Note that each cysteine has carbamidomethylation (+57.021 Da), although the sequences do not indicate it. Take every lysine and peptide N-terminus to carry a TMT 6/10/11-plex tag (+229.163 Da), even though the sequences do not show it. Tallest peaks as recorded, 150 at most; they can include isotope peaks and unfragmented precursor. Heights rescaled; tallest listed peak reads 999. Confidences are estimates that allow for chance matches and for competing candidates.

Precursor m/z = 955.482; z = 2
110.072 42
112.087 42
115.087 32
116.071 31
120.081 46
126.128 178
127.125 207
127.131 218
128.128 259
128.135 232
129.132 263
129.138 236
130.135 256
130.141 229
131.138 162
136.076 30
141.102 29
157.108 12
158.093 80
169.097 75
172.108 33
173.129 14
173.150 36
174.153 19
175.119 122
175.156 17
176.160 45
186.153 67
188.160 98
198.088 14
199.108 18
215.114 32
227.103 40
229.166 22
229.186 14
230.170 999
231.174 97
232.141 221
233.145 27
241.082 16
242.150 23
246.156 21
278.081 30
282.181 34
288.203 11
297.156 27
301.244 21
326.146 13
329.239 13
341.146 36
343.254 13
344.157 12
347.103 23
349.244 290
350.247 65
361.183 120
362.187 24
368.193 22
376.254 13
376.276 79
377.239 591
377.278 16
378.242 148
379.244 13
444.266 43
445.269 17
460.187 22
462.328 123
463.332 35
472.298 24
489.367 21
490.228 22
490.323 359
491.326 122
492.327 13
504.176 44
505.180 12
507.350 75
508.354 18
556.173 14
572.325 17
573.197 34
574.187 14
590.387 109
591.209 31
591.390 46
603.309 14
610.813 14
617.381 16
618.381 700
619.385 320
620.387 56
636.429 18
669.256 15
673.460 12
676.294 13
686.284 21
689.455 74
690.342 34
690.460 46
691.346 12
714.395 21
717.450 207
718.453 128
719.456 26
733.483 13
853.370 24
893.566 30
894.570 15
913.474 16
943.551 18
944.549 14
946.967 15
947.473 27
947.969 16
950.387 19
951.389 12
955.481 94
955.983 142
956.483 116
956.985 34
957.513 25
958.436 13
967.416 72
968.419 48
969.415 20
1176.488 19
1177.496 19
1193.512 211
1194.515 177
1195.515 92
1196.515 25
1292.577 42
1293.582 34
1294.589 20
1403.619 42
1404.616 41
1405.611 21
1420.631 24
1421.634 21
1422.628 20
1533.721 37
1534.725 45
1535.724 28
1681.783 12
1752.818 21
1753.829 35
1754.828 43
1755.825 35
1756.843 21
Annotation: 112.087 (R-NH3 immonium) | 120.081 (F immonium) | 126.128 (tag reporter) | 127.125 (tag reporter) | 127.131 (tag reporter) | 128.128 (tag reporter) | 128.135 (tag reporter) | 129.132 (tag reporter) | 129.138 (tag reporter) | 130.135 (tag reporter) | 130.141 (tag reporter) | 131.138 (tag reporter) | 157.108 (y1-H2O) | 158.093 (y1-NH3) | 175.119 (y1) | 199.108 (int PE-CO) | 215.114 (y2-NH3) | 227.103 (int PE) | 230.170 (cleaved tag) | 231.174 (cleaved tag isotope) | 232.141 (y2) | 233.145 (y2 isotope) | 242.150 (int IQ) | 278.081 (int NM[+31.9898]) | 341.146 (int PEN) | 344.157 (y3-NH3) | 349.244 (a1) | 350.247 (a1 isotope) | 361.183 (y3) | 362.187 (y3 isotope) | 377.239 (b1) | 378.242 (b1 isotope) | 379.244 (b1 2nd isotope) | 462.328 (a2) | 463.332 (a2 isotope) | 490.228 (y4) | 490.323 (b2) | 491.326 (b2 isotope) | 492.327 (b2 2nd isotope) | 504.176 (int PENM[+31.9898]) | 505.180 (int PENM[+31.9898] isotope) | 590.387 (a3) | 591.209 (int PENM[+31.9898]S) | 591.390 (a3 isotope) | 603.309 (y5) | 618.381 (b3) | 619.385 (b3 isotope) | 620.387 (b3 2nd isotope) | 689.455 (a4) | 690.342 (y6) | 690.460 (a4 isotope) | 691.346 (y6 isotope) | 717.450 (b4) | 718.453 (b4 isotope) | 719.456 (b4 2nd isotope) | 853.370 (y7) | 943.551 (b6) | 944.549 (b6 isotope) | 946.967 (prec-NH3^2) | 947.473 (prec-NH3^2 isotope) | 947.969 (prec-NH3^2 2nd isotope) | 950.387 (y8-NH3) | 951.389 (y8-NH3 isotope) | 955.481 (prec^2) | 955.983 (prec^2 isotope) | 956.483 (prec^2 2nd isotope) | 956.985 (prec^2 3rd isotope) | 967.416 (y8) | 968.419 (y8 isotope) | 969.415 (y8 2nd isotope) | 1176.488 (y10-NH3) | 1177.496 (y10-NH3 isotope) | 1193.512 (y10) | 1194.515 (y10 isotope) | 1195.515 (y10 2nd isotope) | 1196.515 (y10 3rd isotope) | 1292.577 (y11) | 1293.582 (y11 isotope) | 1294.589 (y11 2nd isotope) | 1403.619 (y12-NH3) | 1404.616 (y12-NH3 isotope) | 1405.611 (y12-NH3 2nd isotope) | 1420.631 (y12) | 1421.634 (y12 isotope) | 1422.628 (y12 2nd isotope) | 1533.721 (y13) | 1534.725 (y13 isotope) | 1535.724 (y13 2nd isotope)
Plausible peptides:
1. FIQVPENM[+31.9898]SIEEGR (strong, 90%)
Modifications: dioxidation on M8
Elemental formula: C79[13C]4H133N20[15N]O28S
Monoisotopic mass: 1908.9454 Da
Intensity explained: 85%
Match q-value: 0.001
Taxon: Mus musculus

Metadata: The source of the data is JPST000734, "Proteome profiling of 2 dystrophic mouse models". The sample is from Mus musculus. Sample details: strain: C57BL/6 background; material: tibialis anterior muscle; health: mixed: healthy and Duchenne muscular dystrophy models; time: 16 weeks of age; multiplexed genotypes: wild type, mdx, mdx52 (3 mice each); fraction: IEF fraction 35. Digestion of the proteins employed trypsin. Acquisition details: instrument Q Exactive, fragmentation HCD.